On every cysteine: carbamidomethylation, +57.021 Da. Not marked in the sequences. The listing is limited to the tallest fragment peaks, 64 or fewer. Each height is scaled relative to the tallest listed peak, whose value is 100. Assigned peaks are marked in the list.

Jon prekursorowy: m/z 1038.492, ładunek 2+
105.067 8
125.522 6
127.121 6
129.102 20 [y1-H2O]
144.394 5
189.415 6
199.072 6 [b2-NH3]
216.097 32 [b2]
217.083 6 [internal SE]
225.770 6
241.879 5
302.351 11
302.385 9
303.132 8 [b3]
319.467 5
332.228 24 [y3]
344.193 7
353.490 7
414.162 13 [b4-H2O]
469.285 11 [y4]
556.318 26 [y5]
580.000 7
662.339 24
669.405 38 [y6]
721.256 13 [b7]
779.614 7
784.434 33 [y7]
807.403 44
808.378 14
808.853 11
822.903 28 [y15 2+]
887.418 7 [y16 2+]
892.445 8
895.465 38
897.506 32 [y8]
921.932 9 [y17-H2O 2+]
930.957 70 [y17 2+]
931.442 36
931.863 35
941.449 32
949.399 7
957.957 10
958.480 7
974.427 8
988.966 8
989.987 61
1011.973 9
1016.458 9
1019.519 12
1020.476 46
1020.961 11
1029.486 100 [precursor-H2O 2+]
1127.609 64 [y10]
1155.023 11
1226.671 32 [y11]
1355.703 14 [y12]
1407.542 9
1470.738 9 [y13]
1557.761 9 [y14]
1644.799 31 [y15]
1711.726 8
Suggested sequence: SQSESSDEVTELDLSHGKK
Reliability: very high
Alternatives: none found
PTMs: none | Molecular formula: C84H138N24O37 | Monoisotopic mass: 2074.9655 Da | Explained intensity: 53% | Taxon: Homo sapiens | Residues whose order the peaks leave open: S1-Q2, T10-E11, G17-K19

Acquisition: Sample source (organism): Homo sapiens. Experimental condition: material: cultured breast cancer cells. Proteolysis was carried out with trypsin. The data were collected using HCD fragmentation.